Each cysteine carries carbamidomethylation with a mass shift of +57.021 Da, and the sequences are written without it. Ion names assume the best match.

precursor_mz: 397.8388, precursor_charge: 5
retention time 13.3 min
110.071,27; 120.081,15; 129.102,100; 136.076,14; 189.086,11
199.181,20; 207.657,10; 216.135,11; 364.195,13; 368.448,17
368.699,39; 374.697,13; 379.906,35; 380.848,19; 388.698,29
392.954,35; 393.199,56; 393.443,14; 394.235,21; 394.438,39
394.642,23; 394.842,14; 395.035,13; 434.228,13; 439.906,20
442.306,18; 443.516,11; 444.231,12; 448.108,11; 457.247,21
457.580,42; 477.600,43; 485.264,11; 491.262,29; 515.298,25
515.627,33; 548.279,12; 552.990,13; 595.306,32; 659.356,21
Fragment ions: 595.306 = y10²⁺, 659.356 = y11²⁺ +K, 439.906 = y11³⁺, 477.600 = y12³⁺ +I, 515.298 = y13³⁺ +I, 552.990 = y14³⁺ +I, 216.135 = b2 +SK, 442.306 = b4 +II, 394.235 = precursor-H2O⁵⁺, 394.438 = precursor-NH3⁵⁺, 110.071 = imm H, 136.076 = imm Y, 394.642 = precursor-NH3⁵⁺+i, 394.842 = precursor-NH3⁵⁺+2i
Suggested sequence: SKIIIIKKGHAKDSQRY (prob. 0.90)
Formula: C89H153N27O24 | Monoisotopic mass: 1984.1582 Da | Error: -0.3 ppm | Explained intensity: 34% | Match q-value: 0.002 | Protein match: Insulin-like growth factor-binding protein 3 (IGFBP3, P17936) | Residues: 170-186 | Species: Homo sapiens | Order not fixed by the main ion series: S1-K2, K8-Y17

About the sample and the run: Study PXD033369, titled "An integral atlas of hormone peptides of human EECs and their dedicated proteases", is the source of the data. The sample derives from Homo sapiens. Experimental condition: genotype: CPE knockout. Enzyme: none (no digestion step). The spectra were recorded on Orbitrap Exploris 480.